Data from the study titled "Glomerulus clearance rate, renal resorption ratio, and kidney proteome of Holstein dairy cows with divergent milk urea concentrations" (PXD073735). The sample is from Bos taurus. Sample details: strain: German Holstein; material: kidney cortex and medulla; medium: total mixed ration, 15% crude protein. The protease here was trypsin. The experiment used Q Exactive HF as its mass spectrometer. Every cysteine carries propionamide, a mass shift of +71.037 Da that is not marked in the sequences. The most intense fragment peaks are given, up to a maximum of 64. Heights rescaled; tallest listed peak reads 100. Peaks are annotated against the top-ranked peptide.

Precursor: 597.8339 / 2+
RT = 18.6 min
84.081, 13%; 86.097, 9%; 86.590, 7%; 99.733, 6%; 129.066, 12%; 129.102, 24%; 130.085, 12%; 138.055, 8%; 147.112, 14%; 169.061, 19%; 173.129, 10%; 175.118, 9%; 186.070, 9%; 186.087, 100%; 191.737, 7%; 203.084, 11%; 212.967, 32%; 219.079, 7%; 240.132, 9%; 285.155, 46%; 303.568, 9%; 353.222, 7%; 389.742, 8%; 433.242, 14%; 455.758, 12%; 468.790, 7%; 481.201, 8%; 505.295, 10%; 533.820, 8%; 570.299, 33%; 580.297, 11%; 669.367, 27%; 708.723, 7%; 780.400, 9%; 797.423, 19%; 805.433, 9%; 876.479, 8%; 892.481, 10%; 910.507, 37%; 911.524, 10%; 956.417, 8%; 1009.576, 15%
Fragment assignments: 147.112 is y1+, 433.242 is y5+, 570.299 is y6+, 669.367 is y7+, 797.423 is y8+, 910.507 is y9+, 455.758 is y9++, 1009.576 is y10+, 505.295 is y10++, 186.087 is b2+, 285.155 is b3+, 129.102 is y1-H2O+, 130.085 is y1-NH3+, 780.400 is y8-NH3+, 169.061 is b2-NH3+, 129.066 is AG internal, 84.081 is imm(K-NH3), 86.097 is imm(L/I)
First choice: GQVLQVHAGSAK - 99%
PTMs: none; Formula: C51H87N17O16; Theoretical neutral mass: 1193.6517 Da; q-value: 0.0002; Taxon: Bos taurus; Precursor neutral mass: 1193.653 Da; Order not fixed by the main ion series: G1-Q2, A8-A11